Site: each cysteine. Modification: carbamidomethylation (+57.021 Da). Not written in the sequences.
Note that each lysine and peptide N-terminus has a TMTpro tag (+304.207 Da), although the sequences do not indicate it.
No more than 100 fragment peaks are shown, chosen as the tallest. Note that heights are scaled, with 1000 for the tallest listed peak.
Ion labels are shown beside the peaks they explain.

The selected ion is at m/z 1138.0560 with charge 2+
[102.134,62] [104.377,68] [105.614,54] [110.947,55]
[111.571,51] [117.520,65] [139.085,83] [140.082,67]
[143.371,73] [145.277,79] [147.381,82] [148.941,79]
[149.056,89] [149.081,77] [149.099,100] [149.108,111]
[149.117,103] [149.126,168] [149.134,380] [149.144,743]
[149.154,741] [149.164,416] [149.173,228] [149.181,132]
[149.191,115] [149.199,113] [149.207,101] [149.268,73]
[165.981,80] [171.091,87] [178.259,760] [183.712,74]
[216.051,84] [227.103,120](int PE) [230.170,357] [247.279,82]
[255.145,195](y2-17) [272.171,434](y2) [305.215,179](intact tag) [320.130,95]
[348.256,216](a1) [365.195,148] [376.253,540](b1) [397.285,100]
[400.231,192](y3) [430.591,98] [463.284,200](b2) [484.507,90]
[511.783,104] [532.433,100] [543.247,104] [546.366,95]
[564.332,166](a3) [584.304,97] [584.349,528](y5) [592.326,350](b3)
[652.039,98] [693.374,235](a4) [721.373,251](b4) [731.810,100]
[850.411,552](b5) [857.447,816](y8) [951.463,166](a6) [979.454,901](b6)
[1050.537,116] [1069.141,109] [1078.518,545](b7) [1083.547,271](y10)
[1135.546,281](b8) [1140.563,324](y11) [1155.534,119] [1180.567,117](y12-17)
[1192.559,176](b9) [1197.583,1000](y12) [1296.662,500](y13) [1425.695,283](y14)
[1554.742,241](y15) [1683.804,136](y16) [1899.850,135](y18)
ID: ASEQ(deam)EEVGGPEGSEALQPR [very high, 99%]
PTMs: deamidation on Q4
Molecular formula: C88[13C]7H152N24[15N]2O38
Mass error: +1.7 ppm
Explained intensity: 57%
Protein match: Nucleolar protein 3 (Nol3, Q9D1X0)
Precursor neutral mass: 2274.097 Da
Residues the ladder does not order: P10-E11, G12-E14, A15-L16, P18-R19

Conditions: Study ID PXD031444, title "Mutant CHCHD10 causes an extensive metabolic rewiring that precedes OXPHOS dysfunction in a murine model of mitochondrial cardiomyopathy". The sample was taken from Mus musculus. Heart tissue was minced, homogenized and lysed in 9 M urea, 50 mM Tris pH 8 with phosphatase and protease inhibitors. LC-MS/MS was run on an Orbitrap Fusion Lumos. Digestion: trypsin. These are HCD spectra acquired on Orbitrap Fusion Lumos.